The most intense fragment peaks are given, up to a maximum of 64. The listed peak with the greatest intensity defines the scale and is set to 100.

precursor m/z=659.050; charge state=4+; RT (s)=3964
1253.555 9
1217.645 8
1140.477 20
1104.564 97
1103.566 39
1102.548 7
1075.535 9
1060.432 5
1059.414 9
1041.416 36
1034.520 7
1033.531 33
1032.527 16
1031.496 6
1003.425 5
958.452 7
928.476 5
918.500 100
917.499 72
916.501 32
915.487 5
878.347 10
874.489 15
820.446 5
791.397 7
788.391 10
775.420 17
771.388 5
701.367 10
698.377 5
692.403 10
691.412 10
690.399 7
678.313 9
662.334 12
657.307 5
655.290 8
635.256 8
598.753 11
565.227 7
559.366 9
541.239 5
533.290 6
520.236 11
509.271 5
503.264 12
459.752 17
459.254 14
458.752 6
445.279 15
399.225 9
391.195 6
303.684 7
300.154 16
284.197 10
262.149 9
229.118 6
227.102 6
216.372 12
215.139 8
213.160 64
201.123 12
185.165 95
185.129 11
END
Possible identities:
#1 AIDITNHEDSFHLVYNEDEESR (prob. 90%)
Modifications: none
Formula: C112H165N31O43
Explained intensity: 15%
Backbone bonds with an ion: 12 of 21
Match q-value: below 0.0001
Source protein: ATP-dependent helicase/deoxyribonuclease subunit B (rexB, Q8DT75)
Taxon: Streptococcus mutans
Neutral mass: 2632.171 Da
Residues whose order the peaks leave open: A1-I2, I4-T5, H7-H12, N16-E17, S21-R22
Fragment ions:
262.149 y2
391.195 y3
520.236 y4
635.256 y5
878.347 y7
1041.416 y8
1140.477 y9
1253.555 y10
1003.425 y16^2
1060.432 y17^2
185.129 b2
300.154 b3
788.391 b14-17^2

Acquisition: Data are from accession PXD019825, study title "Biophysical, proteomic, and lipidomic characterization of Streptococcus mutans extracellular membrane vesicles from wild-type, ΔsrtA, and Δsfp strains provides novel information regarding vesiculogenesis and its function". Sample source (organism): Streptococcus mutans serotype C. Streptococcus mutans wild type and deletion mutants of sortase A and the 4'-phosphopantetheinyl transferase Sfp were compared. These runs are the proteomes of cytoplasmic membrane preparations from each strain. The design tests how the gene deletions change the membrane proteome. Recorded for this sample: material: cytoplasmic membrane; medium: Terleckyj defined medium; genotype: wild type. Protein digestion was performed with trypsin. Data acquired on Q Exactive HF.